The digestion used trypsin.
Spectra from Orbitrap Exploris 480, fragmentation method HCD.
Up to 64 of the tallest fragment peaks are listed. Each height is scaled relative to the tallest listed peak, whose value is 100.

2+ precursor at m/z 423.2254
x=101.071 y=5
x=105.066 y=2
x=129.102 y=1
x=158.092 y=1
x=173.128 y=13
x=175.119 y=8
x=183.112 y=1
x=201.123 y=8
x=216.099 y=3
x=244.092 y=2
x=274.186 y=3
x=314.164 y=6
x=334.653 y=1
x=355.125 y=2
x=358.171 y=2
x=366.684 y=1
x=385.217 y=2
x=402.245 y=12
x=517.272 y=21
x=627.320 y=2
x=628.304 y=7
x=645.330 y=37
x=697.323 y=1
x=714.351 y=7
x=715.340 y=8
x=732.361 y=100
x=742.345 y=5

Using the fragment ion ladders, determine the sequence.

With m/z 423.2254 and charge 2+, the precursor has a neutral mass of 844.436 Da.

The y ladder begins at 19.018 (water plus a proton) and is read from the C-terminus:
y1 175.119: +156.101 = R
y2 274.186: +99.067 = V
y3 402.245: +128.059 = Q
y4 517.272: +115.027 = D
y5 645.330: +128.058 = Q
y6 732.361: +87.031 = S
The last y ion falls 113.08 short of MH+, which corresponds to L/I

Peptide matched to the spectrum: ISQDQVR, computed mass 844.440 Da. The steps do not tell L from I, so the letters chosen there are not shown by the ladders.

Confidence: confident, 99%
Fragment annotation: imm(Q) 101.071 | y1-NH3 158.092 | a2 173.128 | y1 175.119 | b2-H2O 183.112 | b2 201.123 | int(SQ) 216.099 | int(QD) 244.092 | y2 274.186 | y5-H2O(2+) 314.164 | y6-NH3(2+) 358.171 | y6(2+) 366.684 | y3-NH3 385.217 | y3 402.245 | y4 517.272 | y5-H2O 627.320 | y5-NH3 628.304 | y5 645.330 | y6-H2O 714.351 | y6-NH3 715.340 | y6 732.361